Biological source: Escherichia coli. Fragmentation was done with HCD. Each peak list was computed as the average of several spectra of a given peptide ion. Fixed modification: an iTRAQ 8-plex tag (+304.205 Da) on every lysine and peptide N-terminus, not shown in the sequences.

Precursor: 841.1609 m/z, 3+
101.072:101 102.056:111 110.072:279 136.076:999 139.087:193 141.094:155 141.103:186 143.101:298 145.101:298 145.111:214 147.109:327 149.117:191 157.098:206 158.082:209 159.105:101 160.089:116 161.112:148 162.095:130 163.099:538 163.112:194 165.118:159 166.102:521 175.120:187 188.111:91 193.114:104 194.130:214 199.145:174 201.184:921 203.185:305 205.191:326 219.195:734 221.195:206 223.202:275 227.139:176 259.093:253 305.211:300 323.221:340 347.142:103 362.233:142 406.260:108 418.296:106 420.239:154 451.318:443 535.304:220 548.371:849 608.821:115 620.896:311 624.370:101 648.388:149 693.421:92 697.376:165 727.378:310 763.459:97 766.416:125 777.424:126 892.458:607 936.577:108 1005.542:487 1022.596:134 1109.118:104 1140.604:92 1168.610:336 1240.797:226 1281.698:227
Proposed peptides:
1. TELEDLYLPYKPK (confidence 99%)
Modified residues: only the fixed ones; Theoretical neutral mass: 2520.4608 Da; Taxon: Escherichia coli; Residues whose order the peaks leave open: P9-K11
Ion assignments:
y1	451.318
y2	548.371
y5	1240.797
y5++	620.896
b1	406.260
b2	535.304
b3	648.388
b4	777.424
b5	892.458
b6	1005.542
b7	1168.610
b8	1281.698
a7	1140.604
internal PYK	693.421
immonium E	102.056
immonium Y	136.076
cleaved tag	305.211